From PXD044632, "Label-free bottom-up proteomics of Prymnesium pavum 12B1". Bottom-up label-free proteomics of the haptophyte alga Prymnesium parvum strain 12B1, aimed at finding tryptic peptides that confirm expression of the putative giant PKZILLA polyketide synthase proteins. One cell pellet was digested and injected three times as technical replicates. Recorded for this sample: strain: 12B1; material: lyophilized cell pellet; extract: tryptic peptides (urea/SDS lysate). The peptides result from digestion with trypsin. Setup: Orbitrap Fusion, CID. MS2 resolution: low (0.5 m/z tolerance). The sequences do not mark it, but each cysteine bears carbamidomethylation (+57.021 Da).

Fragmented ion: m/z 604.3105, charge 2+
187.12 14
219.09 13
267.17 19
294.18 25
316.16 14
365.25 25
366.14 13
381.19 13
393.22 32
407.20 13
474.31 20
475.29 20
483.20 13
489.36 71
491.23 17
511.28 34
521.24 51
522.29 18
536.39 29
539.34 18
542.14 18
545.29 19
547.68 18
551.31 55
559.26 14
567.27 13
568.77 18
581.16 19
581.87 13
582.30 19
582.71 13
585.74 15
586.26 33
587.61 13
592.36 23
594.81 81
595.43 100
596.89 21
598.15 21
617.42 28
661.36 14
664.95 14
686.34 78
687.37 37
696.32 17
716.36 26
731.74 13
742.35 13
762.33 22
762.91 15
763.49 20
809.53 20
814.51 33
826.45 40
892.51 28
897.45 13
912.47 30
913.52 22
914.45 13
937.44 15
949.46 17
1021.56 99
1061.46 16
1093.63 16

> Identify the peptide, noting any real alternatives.
SVEENLELFK
P(correct): 99%

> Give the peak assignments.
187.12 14 b2
219.09 13 n/a
267.17 19 n/a
294.18 25 y2
316.16 14 b3
365.25 25 n/a
366.14 13 n/a
381.19 13 n/a
393.22 32 n/a
407.20 13 y3
474.31 20 n/a
475.29 20 n/a
483.20 13 n/a
489.36 71 n/a
491.23 17 n/a
511.28 34 y8^2
521.24 51 n/a
522.29 18 n/a
536.39 29 y4
539.34 18 n/a
542.14 18 b5-NH3
545.29 19 n/a
547.68 18 n/a
551.31 55 n/a
559.26 14 b5
567.27 13 n/a
568.77 18 n/a
581.16 19 n/a
581.87 13 n/a
582.30 19 n/a
582.71 13 n/a
585.74 15 n/a
586.26 33 n/a
587.61 13 n/a
592.36 23 n/a
594.81 81 n/a
595.43 100 precursor-H2O^2
596.89 21 n/a
598.15 21 n/a
617.42 28 n/a
661.36 14 n/a
664.95 14 n/a
686.34 78 n/a
687.37 37 n/a
696.32 17 n/a
716.36 26 n/a
731.74 13 n/a
742.35 13 n/a
762.33 22 n/a
762.91 15 n/a
763.49 20 n/a
809.53 20 n/a
814.51 33 n/a
826.45 40 n/a
892.51 28 y7
897.45 13 b8-NH3
912.47 30 n/a
913.52 22 n/a
914.45 13 n/a
937.44 15 n/a
949.46 17 n/a
1021.56 99 y8
1061.46 16 b9
1093.63 16 n/a

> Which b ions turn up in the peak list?
b2, b3, b5 and b9.

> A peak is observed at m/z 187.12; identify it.
m/z 187.12 corresponds to b2, i.e. the first 2 residues (SV), charge 1+.

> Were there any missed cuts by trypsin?
Zero missed sites.

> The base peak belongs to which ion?
For m/z 595.43, the assignment is precursor-H2O^2: the whole peptide after loss of water.